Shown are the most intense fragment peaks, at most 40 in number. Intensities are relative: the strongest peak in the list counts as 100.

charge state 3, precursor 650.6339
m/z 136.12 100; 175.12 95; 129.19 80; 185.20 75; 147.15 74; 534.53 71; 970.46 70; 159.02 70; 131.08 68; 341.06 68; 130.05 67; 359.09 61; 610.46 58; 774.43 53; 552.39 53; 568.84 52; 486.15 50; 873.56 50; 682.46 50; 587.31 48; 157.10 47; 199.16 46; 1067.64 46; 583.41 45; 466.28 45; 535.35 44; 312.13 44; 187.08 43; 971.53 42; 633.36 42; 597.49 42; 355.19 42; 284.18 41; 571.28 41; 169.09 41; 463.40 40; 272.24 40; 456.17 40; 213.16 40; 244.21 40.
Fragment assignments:
* 175.12 = y1
* 312.13 = y2
* 774.43 = y6
* 873.56 = y7
* 970.46 = y8
* 1067.64 = y9
* 534.53 = y9++
* 159.02 = b2
* 583.41 = b13-H3PO4++
* 131.08 = a2
* 971.53 = y8 M+1
Putative peptide: SASQGALTS[+79.9663]PPVSFNNHR (85%); else SAS[+79.9663]QGALTSPPVSFNNHR (10%)
PTMs: phosphorylation on S9
Formula: C79H125N26O30P
Calculated monoisotopic mass: 1948.8793 Da
Error: +0.3 ppm
Backbone bonds with an ion: 7 of 17
Protein: Rho GTPase-activating protein 21 (Arhgap21, Q6DFV3)
Protein positions: 470-487
Organism: Mus musculus
Order not fixed by the main ion series: S1-A2, S3-S9, S13-N16

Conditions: Derived from Mus musculus. The instrument in this experiment was Orbitrap Fusion Lumos. Fragment m/z values are accurate only to about 0.5.